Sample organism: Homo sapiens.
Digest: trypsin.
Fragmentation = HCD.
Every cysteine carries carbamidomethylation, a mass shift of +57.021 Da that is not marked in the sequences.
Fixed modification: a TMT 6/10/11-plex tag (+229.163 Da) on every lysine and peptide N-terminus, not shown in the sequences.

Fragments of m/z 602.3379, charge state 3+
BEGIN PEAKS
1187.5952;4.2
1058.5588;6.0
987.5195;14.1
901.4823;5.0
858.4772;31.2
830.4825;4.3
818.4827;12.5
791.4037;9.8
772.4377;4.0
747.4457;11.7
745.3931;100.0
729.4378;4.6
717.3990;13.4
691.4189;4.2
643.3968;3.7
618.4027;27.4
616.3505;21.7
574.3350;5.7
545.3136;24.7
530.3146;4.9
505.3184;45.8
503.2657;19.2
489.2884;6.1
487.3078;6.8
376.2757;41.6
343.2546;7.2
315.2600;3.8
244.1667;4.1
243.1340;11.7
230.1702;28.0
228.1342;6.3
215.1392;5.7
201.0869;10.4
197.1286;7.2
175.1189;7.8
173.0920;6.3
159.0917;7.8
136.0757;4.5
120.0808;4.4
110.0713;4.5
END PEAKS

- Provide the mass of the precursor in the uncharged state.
  Neutral mass = 3 × (m/z − 1.00728) = 1803.992 Da.

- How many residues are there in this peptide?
  Length: 12 residues.

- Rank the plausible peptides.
  ISDAELEAELEK (0.99)

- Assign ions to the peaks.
  173.0920: internal-AE-CO
201.0869: internal-AE
215.1392: internal-EL-CO
230.1702: cleaved tag
243.1340: internal-EL
315.2600: a1
343.2546: b1
376.2757: y1
487.3078: y2-H2O
505.3184: y2
545.3136: b3
616.3505: b4
618.4027: y3
717.3990: a5
729.4378: y4-H2O
745.3931: b5
747.4457: y4
818.4827: y5
830.4825: a6
858.4772: b6
987.5195: b7
1058.5588: b8
1187.5952: b9

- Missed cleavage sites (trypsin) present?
  None were missed.

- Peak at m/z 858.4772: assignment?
  The ion observed at m/z 858.4772 is b6. It represents the first 6 residues (ISDAEL), charge 1+.